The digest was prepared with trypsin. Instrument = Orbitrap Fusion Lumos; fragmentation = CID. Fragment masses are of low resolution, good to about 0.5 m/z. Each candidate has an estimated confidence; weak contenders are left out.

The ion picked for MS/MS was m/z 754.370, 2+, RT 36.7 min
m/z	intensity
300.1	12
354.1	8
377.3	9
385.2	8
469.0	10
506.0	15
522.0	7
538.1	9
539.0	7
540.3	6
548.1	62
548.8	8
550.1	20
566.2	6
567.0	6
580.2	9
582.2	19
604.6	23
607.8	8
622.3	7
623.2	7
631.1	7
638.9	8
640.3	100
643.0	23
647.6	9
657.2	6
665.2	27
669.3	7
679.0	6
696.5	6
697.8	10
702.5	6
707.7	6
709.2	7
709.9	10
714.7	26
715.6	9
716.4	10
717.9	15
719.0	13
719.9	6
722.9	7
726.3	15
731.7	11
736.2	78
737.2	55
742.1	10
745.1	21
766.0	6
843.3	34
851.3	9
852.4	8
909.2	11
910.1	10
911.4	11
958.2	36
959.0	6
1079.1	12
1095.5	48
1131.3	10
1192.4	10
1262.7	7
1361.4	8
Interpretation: LDAIHDTVHEMAR, 0.99
Formula: C63H102N20O21S
Calculated mass: 1506.7249 Da
Intensity explained: 49%
Cleavages seen: 10 of 12
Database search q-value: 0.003
Termini: one end was not made by the enzyme
Residues whose order the peaks leave open: M11-R13
Ion assignments: b3 (300.1) | y3 (377.3) | a4 (385.2) | y4 (506.0) | a5 (522.0) | y9^2+ (548.1) | b5 (550.1) | b10^2+ (566.2) | y10^2+ (604.6) | y11^2+ (640.3) | y5 (643.0) | b6 (665.2) | y12^2+ (697.8) | y6 (742.1) | p-H2O^2+ (745.1) | b7 (766.0) | y7 (843.3) | y8 (958.2) | y8 M+1 (959.0) | y9 (1095.5) | b10 (1131.3)